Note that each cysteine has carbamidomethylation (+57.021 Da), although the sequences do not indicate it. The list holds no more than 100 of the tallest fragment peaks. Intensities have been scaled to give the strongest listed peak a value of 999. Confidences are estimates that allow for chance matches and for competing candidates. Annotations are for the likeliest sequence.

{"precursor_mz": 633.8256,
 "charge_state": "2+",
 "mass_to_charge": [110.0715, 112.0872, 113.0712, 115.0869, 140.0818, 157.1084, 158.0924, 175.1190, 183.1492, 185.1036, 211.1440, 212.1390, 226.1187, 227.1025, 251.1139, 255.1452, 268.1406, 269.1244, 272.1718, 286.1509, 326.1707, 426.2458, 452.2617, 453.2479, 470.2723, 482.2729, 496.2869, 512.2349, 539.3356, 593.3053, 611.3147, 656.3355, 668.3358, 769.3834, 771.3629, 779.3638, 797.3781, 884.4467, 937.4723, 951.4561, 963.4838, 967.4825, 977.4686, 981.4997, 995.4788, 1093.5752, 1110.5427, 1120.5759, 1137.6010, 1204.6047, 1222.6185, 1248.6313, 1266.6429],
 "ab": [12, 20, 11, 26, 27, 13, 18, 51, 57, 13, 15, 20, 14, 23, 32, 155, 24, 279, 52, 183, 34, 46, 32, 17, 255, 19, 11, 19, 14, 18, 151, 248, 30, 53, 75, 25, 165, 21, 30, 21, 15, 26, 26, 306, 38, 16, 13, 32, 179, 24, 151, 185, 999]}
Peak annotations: 175.1190: y1 | 272.1718: y2 | 470.2723: y4 | 656.3355: y6 | 771.3629: y7 | 884.4467: y8 | 981.4997: y9 | 1137.6010: y10 | 286.1509: b2 | 496.2869: b4 | 611.3147: b5 | 668.3358: b6 | 797.3781: b7 | 995.4788: b9 | 157.1084: y1-H2O | 158.0924: y1-NH3 | 255.1452: y2-NH3 | 452.2617: y4-H2O | 453.2479: y4-NH3 | 963.4838: y9-H2O | 1120.5759: y10-NH3 | 268.1406: b2-H2O | 269.1244: b2-NH3 | 593.3053: b5-H2O | 779.3638: b7-H2O | 977.4686: b9-H2O | 769.3834: a7 | 967.4825: a9 | 1266.6429: precursor | 183.1492: int. PI-CO | 211.1440: int. PI | 227.1025: int. EP | 326.1707: int. PID | 482.2729: int. RPID | 512.2349: int. PIDGE | 112.0872: imm R-NH3
Candidates, best first:
#1 ERPIDGEPTPR - 0.99
Modified residues: none; Molecular formula: C53H87N17O19; Monoisotopic mass: 1265.6364 Da; From protein: Nuclear pore complex protein Nup98-Nup96 (LOC118280944, A0A9R0F2A6); Neutral mass: 1265.637 Da; Residues whose order the peaks leave open: P8-T9

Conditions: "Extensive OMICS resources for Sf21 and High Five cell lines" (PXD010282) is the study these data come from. Species in the dataset: Spodoptera frugiperda and Trichoplusia ni. Sample conditions: strain: Sf21; material: cells; extract: tryptic peptides, high pH reversed-phase prefractionated; method: MaxQuant Andromeda peak list, HCD FTMS. The protease here was trypsin. Fragments with a clear isotope pattern were recalculated as singly charged ions.